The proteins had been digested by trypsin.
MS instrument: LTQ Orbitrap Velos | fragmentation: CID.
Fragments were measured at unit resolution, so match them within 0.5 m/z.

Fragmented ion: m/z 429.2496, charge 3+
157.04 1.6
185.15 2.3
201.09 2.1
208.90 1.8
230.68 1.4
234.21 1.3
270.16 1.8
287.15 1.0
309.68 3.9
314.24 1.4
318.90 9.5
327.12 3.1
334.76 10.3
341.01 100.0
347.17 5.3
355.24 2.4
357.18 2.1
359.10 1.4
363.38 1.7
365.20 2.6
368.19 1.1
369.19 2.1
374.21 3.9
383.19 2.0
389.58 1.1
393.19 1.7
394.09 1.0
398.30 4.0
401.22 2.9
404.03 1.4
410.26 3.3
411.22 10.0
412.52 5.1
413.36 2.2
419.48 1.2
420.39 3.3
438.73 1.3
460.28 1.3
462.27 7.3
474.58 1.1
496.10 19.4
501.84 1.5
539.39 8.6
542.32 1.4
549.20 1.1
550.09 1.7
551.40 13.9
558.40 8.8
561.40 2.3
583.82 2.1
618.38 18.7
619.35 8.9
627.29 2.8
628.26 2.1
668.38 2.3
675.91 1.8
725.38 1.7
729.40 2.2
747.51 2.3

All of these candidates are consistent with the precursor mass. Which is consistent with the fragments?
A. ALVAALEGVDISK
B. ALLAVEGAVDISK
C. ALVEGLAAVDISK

Answer: A
Count the b and y ions that match: 15 for A, 8 for B and 10 for C.

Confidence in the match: firm
Annotated peaks:
y6+	618.38
y11++	551.40
b7++	334.76
y6+ isotope	619.35
b6+	539.39
y4+	462.27
y3+	347.17
a5+	398.30
y7++	374.21
y6++	309.68
b4+	355.24
y7+	747.51
b2+	185.15
b7+	668.38
y7-H2O+	729.40